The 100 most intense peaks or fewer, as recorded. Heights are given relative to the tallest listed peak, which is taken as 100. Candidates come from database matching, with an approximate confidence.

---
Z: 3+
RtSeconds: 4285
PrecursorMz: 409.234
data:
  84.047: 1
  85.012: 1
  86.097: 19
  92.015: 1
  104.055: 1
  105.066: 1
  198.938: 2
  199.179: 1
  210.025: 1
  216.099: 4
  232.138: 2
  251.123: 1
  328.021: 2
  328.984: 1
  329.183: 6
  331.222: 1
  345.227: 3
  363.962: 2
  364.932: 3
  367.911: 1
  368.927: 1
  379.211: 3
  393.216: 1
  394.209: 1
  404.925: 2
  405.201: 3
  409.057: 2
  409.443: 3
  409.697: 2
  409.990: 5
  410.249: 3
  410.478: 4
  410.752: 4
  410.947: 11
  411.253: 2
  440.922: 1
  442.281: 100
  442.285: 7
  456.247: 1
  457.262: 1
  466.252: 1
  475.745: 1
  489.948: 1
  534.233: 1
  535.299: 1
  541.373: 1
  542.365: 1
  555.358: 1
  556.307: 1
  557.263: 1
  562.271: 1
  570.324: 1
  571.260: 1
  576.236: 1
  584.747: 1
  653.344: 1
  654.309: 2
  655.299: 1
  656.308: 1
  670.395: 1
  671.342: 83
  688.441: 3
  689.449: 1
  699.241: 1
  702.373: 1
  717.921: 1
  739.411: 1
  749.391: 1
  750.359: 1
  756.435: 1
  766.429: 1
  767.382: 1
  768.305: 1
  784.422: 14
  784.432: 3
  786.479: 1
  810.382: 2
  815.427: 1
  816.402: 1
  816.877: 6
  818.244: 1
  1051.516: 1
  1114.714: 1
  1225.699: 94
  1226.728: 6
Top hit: SQIINDLPLGR
Confidence: firm, 99%
Alternative assignments: -
Modified residues: none | Molecular formula: C53H92N16O17 | Calculated monoisotopic mass: 1224.6826 Da | Explained intensity: 75% | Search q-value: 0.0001 | Residues the ladder does not order: S1-Q2, G10-R11
Ion assignments: 86.10: immonium L/I; 216.10: b2; 232.14: y2; 329.18: b3; 345.23: y3; 442.28: y4; 456.25: int IIND; 555.36: y5; 556.31: b5; 654.31: b6-17; 670.40: y6; 671.34: b6; 766.43: y7-18; 767.38: b7-17; 784.42: b7; 784.43: y7; 1225.70: parent

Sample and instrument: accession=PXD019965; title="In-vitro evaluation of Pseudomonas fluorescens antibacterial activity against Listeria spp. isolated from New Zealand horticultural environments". Sample from Pseudomonas fluorescens. The protease here was trypsin. MS instrument: TripleTOF 6600.